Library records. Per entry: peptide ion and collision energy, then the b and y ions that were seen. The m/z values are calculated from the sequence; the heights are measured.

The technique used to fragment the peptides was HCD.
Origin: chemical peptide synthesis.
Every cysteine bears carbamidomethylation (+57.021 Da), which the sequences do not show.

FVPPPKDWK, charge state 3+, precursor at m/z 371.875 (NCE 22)
147.113 <1> y1
247.144 <13> b2
333.192 <17> y2
337.187 <2> y5^2
344.197 <1> b3
385.713 <14> y6^2
434.240 <100> y7^2
448.219 <1> y3
483.774 <3> y8^2
576.314 <1> y4
673.367 <7> y5
770.420 <7> y6

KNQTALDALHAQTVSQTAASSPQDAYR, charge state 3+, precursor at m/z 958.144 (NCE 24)
175.119 <19> y1
338.182 <10> y2
409.219 <24> y3
543.289 <11> b5
546.793 <30> b10^2
582.312 <16> b11^2
646.341 <39> b12^2
656.373 <10> b6
696.865 <34> b13^2
746.399 <70> b14^2
749.358 <67> y6
771.400 <18> b7
789.915 <40> b15^2
836.390 <62> y7
853.945 <40> b16^2
904.469 <36> b17^2
923.422 <91> y8
939.987 <67> b18^2
955.521 <11> b9
975.506 <84> b19^2
994.459 <100> y9
1019.022 <38> b20^2
1051.517 <14> y20^2
1062.538 <30> b21^2
1065.496 <81> y10
1092.580 <10> b10
1109.030 <8> y21^2
1165.572 <8> y22^2
1166.544 <80> y11
1201.091 <9> y23^2
1294.602 <22> y12
1349.657 <8> b26^2
1372.665 <19> y26^2
1381.634 <68> y13
1480.703 <11> y14
1581.750 <18> y15

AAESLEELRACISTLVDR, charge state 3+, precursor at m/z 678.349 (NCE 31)
143.081 <74> b2
175.119 <43> y1
272.124 <18> b3
290.146 <2> y2
302.177 <3> y5^2
359.156 <13> b4
389.214 <12> y3
472.240 <5> b5
502.298 <10> y4
595.819 <19> y10^2
601.283 <3> b6
603.346 <11> y5
652.361 <38> y11^2
690.378 <32> y6
716.882 <45> y12^2
781.404 <100> y13^2
803.462 <9> y7
837.946 <43> y14^2
872.451 <9> b16^2
881.462 <81> y15^2
945.983 <42> y16^2
963.493 <6> y8
981.502 <5> y17^2
1034.530 <9> y9

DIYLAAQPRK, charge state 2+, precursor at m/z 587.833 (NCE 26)
229.118 <31> b2
335.703 <6> y6^2
392.182 <74> b3
392.245 <13> y7^2
400.267 <29> y3
473.777 <78> y8^2
505.266 <20> b4
528.325 <17> y4
530.319 <17> y9^2
576.303 <11> b5
599.362 <58> y5
647.340 <7> b6
670.399 <100> y6
783.484 <58> y7
946.547 <32> y8

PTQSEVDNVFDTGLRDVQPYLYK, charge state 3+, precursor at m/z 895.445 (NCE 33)
147.113 <43> y1
199.108 <40> b2
310.176 <100> y2
327.166 <27> b3
414.198 <14> b4
423.260 <36> y3
543.241 <23> b5
586.324 <7> y4
642.309 <14> b6
676.372 <5> y11^2
683.376 <73> y5
726.896 <34> y12^2
757.336 <9> b7
784.409 <9> y13^2
811.435 <5> y6
857.944 <12> y14^2
871.379 <9> b8
907.478 <6> y15^2
910.503 <8> y7
964.499 <17> y16^2
970.448 <7> b9
1022.013 <21> y17^2
1071.547 <23> y18^2
1136.068 <8> y19^2
1452.785 <7> y12

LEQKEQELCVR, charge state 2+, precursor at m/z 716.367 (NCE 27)
175.119 <18> y1
243.134 <19> b2
274.187 <10> y2
371.193 <24> b3
434.218 <23> y3
499.287 <8> b4
531.274 <31> y8^2
547.302 <27> y4
595.303 <100> y9^2
628.330 <21> b5
659.825 <27> y10^2
676.345 <27> y5
756.389 <5> b6
804.403 <58> y6
885.431 <9> b7
933.446 <100> y7
998.515 <10> b8
1061.541 <38> y8
1189.599 <19> y9
1257.614 <5> b10